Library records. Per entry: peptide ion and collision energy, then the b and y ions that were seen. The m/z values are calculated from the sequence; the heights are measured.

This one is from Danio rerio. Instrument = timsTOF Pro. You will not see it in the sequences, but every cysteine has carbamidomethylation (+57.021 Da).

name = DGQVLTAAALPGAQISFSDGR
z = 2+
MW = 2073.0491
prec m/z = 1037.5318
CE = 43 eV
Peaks
232.140 30 "y2+"; 301.114 41 "b3+"; 400.183 48 "b4+"
434.199 66 "y4+"; 513.267 38 "b5+"; 581.268 38 "y5+"
614.314 34 "b6+"; 668.300 33 "y6+"; 685.352 62 "b7+"
756.389 43 "b8+"; 781.384 11 "y7+"; 827.426 100 "b9+"
909.442 27 "y8+"; 940.510 41 "b10+"; 980.480 19 "y9+"
1037.501 60 "y10+"; 1037.563 24 "b11+"; 1094.584 46 "b12+"
1134.554 50 "y11+"; 1247.638 51 "y12+"; 1318.675 17 "y13+"
1389.712 8 "y14+"; 1460.749 9 "y15+"

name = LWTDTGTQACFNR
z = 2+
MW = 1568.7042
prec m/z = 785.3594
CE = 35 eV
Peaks
289.162 21 "y2+"; 300.171 70 "b2+"; 401.218 42 "b3+"
436.230 31 "y3+"; 516.245 26 "b4+"; 596.261 38 "y4+"
617.293 100 "b5+"; 667.298 66 "y5+"; 674.314 39 "b6+"
775.362 20 "b7+"; 795.357 26 "y6+"; 896.404 34 "y7+"
903.421 26 "b8+"; 953.426 22 "y8+"; 1054.474 11 "y9+"
1134.488 9 "b10+"; 1169.500 20 "y10+"; 1270.548 12 "y11+"

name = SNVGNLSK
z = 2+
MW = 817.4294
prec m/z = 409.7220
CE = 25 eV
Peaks
202.082 17 "b2+"; 234.145 20 "y2+"; 301.151 13 "b3+"
347.229 22 "y3+"; 358.172 16 "b4+"; 461.272 18 "y4+"
518.293 100 "y5+"; 585.299 10 "b6+"; 617.362 70 "y6+"
672.331 10 "b7+"; 731.405 23 "y7+"

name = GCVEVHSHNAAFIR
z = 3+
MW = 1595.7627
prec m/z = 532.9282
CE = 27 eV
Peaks
218.059 15 "b2+"; 317.128 14 "b3+"; 414.727 8 "y7++"
435.271 17 "y3+"; 446.170 6 "b4+"; 453.698 7 "b8++"
458.243 6 "y8++"; 506.309 23 "y4+"; 510.719 5 "b9++"
526.773 100 "y9++"; 545.239 2 "b5+"; 546.238 7 "b10++"
576.307 20 "y10++"; 577.346 6 "y5+"; 581.757 3 "b11++"
640.828 86 "y11++"; 655.291 4 "b12++"; 682.298 6 "b6+"
690.363 7 "y12++"; 691.389 11 "y6+"; 711.833 5 "b13++"
769.330 5 "b7+"; 770.378 7 "y13++"; 828.448 11 "y7+"
906.389 3 "b8+"; 915.480 61 "y8+"; 1052.538 5 "y9+"
1151.607 4 "y10+"

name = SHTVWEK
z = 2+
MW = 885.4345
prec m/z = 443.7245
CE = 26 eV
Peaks
225.098 53 "b2+"; 276.155 28 "y2+"; 326.146 12 "b3+"
425.214 100 "b4+"; 462.235 44 "y3+"; 561.303 28 "y4+"
611.294 43 "b5+"; 662.351 10 "y5+"; 740.336 64 "b6+"

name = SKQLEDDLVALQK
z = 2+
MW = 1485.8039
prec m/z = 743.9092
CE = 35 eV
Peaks
275.171 29 "y2+"; 344.193 62 "b3+"; 388.255 40 "y3+"
457.277 23 "b4+"; 459.293 100 "y4+"; 558.361 25 "y5+"
586.320 30 "b5+"; 671.445 7 "y6+"; 701.346 16 "b6+"
786.472 36 "y7+"; 816.373 14 "b7+"; 901.499 51 "y8+"
929.457 9 "b8+"; 1028.526 18 "b9+"; 1030.542 38 "y9+"
1099.563 12 "b10+"; 1143.626 25 "y10+"; 1212.647 8 "b11+"
1271.684 15 "y11+"

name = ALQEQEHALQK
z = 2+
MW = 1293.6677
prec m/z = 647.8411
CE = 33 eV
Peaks
185.128 6 "b2+"; 275.171 44 "y2+"; 313.187 44 "b3+"
388.255 100 "y3+"; 442.230 31 "b4+"; 459.293 25 "y4+"
570.288 6 "b5+"; 596.352 61 "y5+"; 699.331 20 "b6+"
725.394 49 "y6+"; 836.390 22 "b7+"; 853.453 42 "y7+"
907.427 26 "b8+"; 982.495 42 "y8+"; 1020.511 23 "b9+"
1110.554 22 "y9+"; 1148.569 7 "b10+"

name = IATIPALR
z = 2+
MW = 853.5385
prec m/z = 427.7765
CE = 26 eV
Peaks
286.176 18 "b3+"; 288.203 15 "y2+"; 359.240 16 "y3+"
456.293 37 "y4+"; 496.313 5 "b5+"; 567.350 13 "b6+"
569.377 7 "y5+"; 670.425 100 "y6+"; 741.462 25 "y7+"

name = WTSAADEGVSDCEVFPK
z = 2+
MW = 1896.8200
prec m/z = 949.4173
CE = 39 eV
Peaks
244.166 41 "y2+"; 288.134 37 "b2+"; 375.166 20 "b3+"
391.234 100 "y3+"; 446.203 44 "b4+"; 490.302 32 "y4+"
517.241 50 "b5+"; 619.345 17 "y5+"; 632.267 38 "b6+"
761.310 24 "b7+"; 779.376 16 "y6+"; 818.332 35 "b8+"
894.403 32 "y7+"; 917.400 21 "b9+"; 981.435 20 "y8+"
1080.503 9 "y9+"; 1137.525 37 "y10+"; 1266.567 8 "y11+"
1381.594 26 "y12+"; 1507.601 17 "b14+"; 1654.669 9 "b15+"

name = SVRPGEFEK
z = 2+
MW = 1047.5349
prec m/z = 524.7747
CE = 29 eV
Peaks
276.155 12 "y2+"; 343.209 34 "b3+"; 423.224 43 "y3+"
440.262 6 "b4+"; 497.283 11 "b5+"; 552.266 3 "y4+"
609.288 14 "y5+"; 626.326 100 "b6+"; 706.341 23 "y6+"
773.394 45 "b7+"; 862.442 11 "y7+"; 902.437 30 "b8+"
961.510 3 "y8+"